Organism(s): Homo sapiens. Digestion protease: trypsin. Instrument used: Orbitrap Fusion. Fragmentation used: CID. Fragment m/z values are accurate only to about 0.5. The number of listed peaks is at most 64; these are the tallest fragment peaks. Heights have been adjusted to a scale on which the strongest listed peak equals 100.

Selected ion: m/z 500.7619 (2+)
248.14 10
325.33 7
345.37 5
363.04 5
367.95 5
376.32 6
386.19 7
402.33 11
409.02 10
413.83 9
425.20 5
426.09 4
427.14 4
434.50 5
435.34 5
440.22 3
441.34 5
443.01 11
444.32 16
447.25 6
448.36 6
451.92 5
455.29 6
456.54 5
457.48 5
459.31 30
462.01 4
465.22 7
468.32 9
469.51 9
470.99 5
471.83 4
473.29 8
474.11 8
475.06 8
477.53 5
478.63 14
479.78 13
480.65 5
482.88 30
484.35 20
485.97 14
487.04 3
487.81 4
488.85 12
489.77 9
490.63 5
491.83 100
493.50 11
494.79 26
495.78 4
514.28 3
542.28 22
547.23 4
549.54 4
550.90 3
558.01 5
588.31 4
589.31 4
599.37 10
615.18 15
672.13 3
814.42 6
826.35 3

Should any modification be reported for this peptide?
Yes, acetylation on the N-terminus and acetylation on K10.

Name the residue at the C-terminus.
Residue: arginine (R).

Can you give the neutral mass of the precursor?
999.509 Da, the result of (m/z minus 1.00728) times 2.

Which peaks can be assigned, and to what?
345.37,y2 +K(+42.01)R
402.33,y3 +G
459.31,y4 +G
615.18,y6 +GV
409.02,y9 2+ +GGS
444.32,y10 2+ +A
386.19,b5
542.28,b7 +GV
599.37,b8 +G
826.35,b10 +GK(+42.01)
413.83,b10 2+
441.34,y4-H2O
425.20,b6-H2O
491.83,p-H2O 2+

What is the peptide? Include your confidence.
(+42.01)-AAGGSGVGGK(+42.01)R (high)

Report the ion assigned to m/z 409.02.
The ion y9 2+ accounts for m/z 409.02: the last 9 residues (GGSGVGGKR), charge 2+.